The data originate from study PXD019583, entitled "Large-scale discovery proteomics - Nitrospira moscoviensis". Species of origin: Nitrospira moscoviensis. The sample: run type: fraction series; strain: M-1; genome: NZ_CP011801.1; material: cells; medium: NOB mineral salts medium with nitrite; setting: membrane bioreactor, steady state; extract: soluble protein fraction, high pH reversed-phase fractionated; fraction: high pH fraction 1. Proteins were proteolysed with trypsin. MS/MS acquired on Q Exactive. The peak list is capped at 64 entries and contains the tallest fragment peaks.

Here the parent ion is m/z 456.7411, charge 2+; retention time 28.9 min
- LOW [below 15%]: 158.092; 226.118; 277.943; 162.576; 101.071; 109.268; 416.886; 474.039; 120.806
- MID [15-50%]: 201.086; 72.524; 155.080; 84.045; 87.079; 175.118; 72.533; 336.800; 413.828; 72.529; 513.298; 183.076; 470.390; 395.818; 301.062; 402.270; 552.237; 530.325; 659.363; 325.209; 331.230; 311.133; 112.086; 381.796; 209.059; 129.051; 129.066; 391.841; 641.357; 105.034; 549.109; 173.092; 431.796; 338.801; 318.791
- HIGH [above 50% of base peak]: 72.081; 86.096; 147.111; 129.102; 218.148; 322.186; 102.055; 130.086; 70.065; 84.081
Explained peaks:
147.111  y1 +K
218.148  y2 +A
331.230  y3 +L
402.270  y4 +A
530.325  y5 +Q
659.363  y6 +E
183.076  b2 +(-17.03)-QA
129.102  y1-H2O
130.086  y1-NH3
513.298  y5-NH3
641.357  y6-H2O
84.045  a1
155.080  a2
226.118  a3
84.081  immonium K-NH3
86.096  immonium L/I
101.071  immonium Q
102.055  immonium E
Candidate sequences: {"(-17.03)-QAAEQALAK": "very strong, 99%"}
Modified residues: cyclisation to pyroglutamate on the N-terminus
Molecular formula: C39H65N11O14
Theoretical neutral mass: 911.4712 Da
Error: -3.9 ppm
Explained intensity: 43%
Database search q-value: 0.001
Protein: Chaperone protein ClpB (clpB, A0A0K2GCG7)
Position in protein: 62-70
Organism: Nitrospira moscoviensis
Measured neutral mass: 911.468 Da